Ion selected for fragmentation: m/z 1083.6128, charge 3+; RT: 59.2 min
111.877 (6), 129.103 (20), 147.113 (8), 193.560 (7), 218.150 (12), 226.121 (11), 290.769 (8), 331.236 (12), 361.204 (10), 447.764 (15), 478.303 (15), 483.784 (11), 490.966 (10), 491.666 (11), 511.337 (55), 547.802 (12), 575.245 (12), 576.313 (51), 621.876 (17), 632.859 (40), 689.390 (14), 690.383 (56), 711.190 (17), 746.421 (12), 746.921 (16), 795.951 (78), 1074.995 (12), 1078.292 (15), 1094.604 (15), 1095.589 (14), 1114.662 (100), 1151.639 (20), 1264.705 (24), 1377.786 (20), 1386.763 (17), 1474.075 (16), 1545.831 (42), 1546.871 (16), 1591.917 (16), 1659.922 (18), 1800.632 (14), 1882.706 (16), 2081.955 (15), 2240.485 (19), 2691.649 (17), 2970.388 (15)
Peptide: RGIALPANTAEGLLNVIGMDKPLTLPDFLAK [confident, 99%]
Intensity explained: 69%
Source protein: Adenosine deaminase (ADA, P00813)
Protein positions: 34-64
Protein's organism: Homo sapiens
Neutral mass: 3247.817 Da
Order not fixed by the main ion series: G2-L5, P6-T9, A10-E11, G18-D20, P22-L25, P26-D27
Peak labels: 129.103 y1-18, 147.113 y1, 218.150 y2, 331.236 y3, 447.764 b9(2+), 478.303 y4, 511.337 b5, 547.802 b11(2+), 576.313 b12(2+), 621.876 y11(2+), 632.859 b13(2+), 689.390 b14(2+), 690.383 y6, 746.421 b15(2+), 746.921 b15(2+) iso1, 795.951 b16(2+), 1094.604 b11, 1114.662 y10, 1151.639 b12, 1264.705 b13, 1377.786 b14, 1545.831 y14, 1546.871 y30(2+)

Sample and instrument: The sample was prepared from Homo sapiens. Peptides were generated by digestion with trypsin. Ions fragmented via HCD.